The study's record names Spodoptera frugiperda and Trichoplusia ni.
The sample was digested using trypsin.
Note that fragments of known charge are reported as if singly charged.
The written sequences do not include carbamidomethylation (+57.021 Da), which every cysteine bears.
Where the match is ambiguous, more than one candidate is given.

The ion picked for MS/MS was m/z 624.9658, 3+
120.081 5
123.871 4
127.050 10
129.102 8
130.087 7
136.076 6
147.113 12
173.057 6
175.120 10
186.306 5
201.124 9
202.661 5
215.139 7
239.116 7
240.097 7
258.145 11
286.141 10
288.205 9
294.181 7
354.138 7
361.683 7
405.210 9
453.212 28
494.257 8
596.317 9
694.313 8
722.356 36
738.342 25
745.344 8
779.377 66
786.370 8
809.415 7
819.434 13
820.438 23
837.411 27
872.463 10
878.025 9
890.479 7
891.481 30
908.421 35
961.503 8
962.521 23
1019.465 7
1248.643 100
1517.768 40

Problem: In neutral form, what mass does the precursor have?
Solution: A neutral mass of 1871.876 Da follows from (m/z − 1.00728) × 3.

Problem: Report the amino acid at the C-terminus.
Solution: It is lysine (K).

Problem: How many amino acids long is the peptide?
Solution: Length: 17 residues.

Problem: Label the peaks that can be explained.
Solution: 147.113: y1 +K, 294.181: y2 +F, 494.257: y4 +EA, 722.356: y6 +PM, 361.683: y6^2+, 779.377: y7 +G, 908.421: y8 +E, 694.313: y12^2+, 173.057: b2 +GD, 286.141: b3 +I, 738.342: b7, 837.411: b8 +V, 129.102: y1-H2O, 130.087: y1-NH3, 1019.465: y9-NH3, 258.145: a3, 809.415: a8, 453.212: internal VTHD, 120.081: imm. F

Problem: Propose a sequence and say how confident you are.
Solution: GDIVTHDVQEGPMEAFK
ID confidence: confident, 99%